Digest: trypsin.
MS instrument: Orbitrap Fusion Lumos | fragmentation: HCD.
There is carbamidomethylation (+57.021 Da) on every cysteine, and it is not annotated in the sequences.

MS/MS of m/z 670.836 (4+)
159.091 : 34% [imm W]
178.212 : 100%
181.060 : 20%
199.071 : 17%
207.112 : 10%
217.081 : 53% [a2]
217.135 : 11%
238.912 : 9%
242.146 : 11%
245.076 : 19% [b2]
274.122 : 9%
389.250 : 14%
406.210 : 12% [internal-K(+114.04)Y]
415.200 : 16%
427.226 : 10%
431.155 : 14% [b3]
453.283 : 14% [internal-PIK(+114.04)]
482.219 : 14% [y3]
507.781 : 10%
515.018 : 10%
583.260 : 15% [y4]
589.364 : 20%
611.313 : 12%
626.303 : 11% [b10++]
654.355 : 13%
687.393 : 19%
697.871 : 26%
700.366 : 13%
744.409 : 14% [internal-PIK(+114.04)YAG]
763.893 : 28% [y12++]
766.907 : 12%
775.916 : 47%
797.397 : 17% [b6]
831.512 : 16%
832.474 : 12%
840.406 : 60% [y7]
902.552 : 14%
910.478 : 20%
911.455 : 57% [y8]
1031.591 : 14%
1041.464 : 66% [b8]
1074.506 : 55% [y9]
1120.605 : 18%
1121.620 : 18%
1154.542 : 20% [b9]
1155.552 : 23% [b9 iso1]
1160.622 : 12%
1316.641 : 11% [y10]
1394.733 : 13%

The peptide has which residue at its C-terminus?
That is arginine (R).

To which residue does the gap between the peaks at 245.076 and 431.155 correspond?
The gap amounts to 186.079; the matching residue is tryptophan (W) at residue mass 186.079.

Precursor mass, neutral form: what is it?
Subtract 1.00728 from the m/z and multiply the result by 4: 2679.315 Da.

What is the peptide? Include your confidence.
* DEWLRPEDLPIK(+114.04)YAGLSTCFR [firm]